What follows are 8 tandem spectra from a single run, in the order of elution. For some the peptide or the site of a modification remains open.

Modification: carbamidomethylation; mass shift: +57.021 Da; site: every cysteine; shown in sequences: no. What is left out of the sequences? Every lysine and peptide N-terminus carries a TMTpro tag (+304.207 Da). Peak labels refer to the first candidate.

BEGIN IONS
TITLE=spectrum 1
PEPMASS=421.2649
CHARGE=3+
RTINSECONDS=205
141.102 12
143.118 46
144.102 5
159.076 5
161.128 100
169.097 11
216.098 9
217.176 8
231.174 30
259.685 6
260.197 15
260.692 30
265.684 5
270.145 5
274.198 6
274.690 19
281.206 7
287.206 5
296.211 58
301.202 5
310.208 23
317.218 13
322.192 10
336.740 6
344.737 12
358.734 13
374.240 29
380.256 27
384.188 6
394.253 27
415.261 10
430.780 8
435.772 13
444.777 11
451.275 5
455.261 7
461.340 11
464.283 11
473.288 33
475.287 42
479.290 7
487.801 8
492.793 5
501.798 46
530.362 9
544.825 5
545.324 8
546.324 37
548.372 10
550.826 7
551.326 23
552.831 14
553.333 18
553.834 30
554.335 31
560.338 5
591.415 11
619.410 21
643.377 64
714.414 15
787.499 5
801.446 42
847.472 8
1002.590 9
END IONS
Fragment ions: none
Likeliest peptide: unknown

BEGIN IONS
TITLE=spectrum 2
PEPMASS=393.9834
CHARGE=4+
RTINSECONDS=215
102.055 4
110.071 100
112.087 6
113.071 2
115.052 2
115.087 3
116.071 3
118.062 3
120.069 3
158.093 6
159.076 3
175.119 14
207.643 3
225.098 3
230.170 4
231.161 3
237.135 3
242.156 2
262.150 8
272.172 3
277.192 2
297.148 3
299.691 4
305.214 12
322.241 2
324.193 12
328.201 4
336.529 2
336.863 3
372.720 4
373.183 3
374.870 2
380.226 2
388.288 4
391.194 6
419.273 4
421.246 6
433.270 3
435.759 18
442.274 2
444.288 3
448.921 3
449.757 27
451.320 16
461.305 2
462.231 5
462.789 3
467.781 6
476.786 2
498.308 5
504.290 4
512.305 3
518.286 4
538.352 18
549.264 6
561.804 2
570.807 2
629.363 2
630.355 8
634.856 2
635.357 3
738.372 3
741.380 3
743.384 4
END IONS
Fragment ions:
451.320  y1
538.352  y2
231.161  b1(2+)
324.193  b3(2+)
372.720  b4(2+)
421.246  b5(2+)
449.757  b6(2+)
518.286  b7(2+)
561.804  b8(2+)
374.870  b8(3+)
629.363  b3-H2O
630.355  b3-NH3
225.098  internal HS
102.055  immonium E
110.071  immonium H
112.087  immonium R-NH3
305.214  cleaved tag
Likeliest peptide: REGPPGHSK 90%
PTMs: only the fixed ones | Explained intensity: 55% | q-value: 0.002 | Species: Mus musculus

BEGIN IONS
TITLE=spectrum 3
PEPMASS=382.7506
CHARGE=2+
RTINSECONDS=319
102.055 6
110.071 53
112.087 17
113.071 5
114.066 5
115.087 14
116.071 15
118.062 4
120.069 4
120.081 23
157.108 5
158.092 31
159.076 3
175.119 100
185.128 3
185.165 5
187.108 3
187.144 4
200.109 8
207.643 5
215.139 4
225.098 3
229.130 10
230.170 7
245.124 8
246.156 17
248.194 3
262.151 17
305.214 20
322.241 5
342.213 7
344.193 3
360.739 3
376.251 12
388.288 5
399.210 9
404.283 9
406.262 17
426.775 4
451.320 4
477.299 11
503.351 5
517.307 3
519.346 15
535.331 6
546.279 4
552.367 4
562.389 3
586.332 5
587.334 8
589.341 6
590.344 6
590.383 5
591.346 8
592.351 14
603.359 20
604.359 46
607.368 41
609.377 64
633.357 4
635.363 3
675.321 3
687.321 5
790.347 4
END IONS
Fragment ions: none
Likeliest peptide: no reliable match

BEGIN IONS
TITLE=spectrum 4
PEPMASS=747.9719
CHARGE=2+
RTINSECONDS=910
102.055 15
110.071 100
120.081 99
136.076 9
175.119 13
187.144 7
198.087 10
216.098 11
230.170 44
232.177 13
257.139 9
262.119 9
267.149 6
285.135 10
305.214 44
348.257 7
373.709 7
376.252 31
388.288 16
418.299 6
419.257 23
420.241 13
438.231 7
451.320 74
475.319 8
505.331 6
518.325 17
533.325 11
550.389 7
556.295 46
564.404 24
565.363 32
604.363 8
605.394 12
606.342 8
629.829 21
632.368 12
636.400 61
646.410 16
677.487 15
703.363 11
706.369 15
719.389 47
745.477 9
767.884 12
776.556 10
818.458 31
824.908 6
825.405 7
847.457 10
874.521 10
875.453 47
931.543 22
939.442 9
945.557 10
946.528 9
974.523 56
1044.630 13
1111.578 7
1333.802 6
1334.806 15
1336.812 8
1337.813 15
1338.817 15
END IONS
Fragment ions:
451.320  y1
564.404  y2
677.487  y3
776.556  y4
376.252  b1
475.319  b2
604.363  b3
719.389  b4
818.458  b5
931.543  b6
1044.630  b7
348.257  a1
102.055  immonium E
305.214  cleaved tag
Likeliest peptide: AVEDVILK 95%
PTMs: only the fixed ones | Explained intensity: 27% | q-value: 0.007 | Species: Mus musculus

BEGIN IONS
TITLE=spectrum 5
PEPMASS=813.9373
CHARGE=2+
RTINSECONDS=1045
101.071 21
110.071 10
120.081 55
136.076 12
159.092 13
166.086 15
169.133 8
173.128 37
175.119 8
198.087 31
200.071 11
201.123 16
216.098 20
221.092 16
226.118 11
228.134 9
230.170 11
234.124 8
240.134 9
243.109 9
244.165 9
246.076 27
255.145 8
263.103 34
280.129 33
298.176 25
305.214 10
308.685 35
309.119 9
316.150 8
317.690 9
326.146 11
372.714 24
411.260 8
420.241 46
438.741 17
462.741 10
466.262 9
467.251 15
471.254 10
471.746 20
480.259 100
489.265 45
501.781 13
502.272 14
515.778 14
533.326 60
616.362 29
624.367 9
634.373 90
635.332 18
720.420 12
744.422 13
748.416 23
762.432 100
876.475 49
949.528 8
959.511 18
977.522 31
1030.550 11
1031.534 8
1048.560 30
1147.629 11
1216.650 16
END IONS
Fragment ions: none
Likeliest peptide: unknown

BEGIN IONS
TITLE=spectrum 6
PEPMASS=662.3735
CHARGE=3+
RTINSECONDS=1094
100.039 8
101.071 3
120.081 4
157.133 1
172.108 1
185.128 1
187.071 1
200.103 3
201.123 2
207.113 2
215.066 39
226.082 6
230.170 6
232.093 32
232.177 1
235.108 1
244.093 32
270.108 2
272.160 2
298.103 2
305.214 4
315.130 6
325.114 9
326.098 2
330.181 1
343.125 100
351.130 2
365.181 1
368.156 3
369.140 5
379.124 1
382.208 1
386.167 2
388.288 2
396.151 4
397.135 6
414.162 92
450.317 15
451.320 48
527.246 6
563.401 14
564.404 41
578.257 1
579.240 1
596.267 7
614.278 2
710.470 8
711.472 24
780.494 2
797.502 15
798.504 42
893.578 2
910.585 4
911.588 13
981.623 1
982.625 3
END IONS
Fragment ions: none
Likeliest peptide: unassigned

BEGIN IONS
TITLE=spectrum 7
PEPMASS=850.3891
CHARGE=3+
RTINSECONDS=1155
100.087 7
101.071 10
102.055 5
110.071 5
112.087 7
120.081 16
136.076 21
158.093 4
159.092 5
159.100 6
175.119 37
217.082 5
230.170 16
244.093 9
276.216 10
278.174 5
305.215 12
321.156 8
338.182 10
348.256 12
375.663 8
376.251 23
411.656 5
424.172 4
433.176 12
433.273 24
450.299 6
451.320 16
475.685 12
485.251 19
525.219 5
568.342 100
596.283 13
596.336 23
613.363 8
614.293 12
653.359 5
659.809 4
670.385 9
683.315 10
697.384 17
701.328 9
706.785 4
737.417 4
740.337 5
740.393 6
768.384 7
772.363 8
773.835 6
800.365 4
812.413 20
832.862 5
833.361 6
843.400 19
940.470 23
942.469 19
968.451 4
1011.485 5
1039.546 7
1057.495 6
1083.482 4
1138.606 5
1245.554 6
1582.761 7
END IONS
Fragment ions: none
Likeliest peptide: no peptide assigned

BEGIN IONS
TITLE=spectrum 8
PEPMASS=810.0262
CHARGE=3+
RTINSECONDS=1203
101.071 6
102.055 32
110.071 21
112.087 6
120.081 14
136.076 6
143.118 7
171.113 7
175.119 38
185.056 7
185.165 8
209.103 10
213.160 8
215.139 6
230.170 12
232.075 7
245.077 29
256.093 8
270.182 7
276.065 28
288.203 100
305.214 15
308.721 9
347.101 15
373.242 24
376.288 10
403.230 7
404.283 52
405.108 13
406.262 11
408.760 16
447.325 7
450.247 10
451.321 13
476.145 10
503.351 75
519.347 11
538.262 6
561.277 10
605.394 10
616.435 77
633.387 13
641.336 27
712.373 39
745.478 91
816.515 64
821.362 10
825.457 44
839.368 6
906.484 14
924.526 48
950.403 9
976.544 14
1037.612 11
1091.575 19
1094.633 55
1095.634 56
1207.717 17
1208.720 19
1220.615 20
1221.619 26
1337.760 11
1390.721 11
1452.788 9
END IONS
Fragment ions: none
Likeliest peptide: no reliable match

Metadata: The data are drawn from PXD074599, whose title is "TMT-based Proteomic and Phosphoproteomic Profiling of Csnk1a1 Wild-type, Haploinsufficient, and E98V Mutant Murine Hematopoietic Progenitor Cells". Sample species: Mus musculus. Experimental condition: material: hematopoietic progenitor cells; extract: total proteome; mixed genotypes: Csnk1a1 wild type, heterozygous floxed, haploinsufficient, E98V mutant; fraction: 28. The proteins underwent trypsin digestion. Fragmentation by HCD; spectra measured on Orbitrap Exploris 480.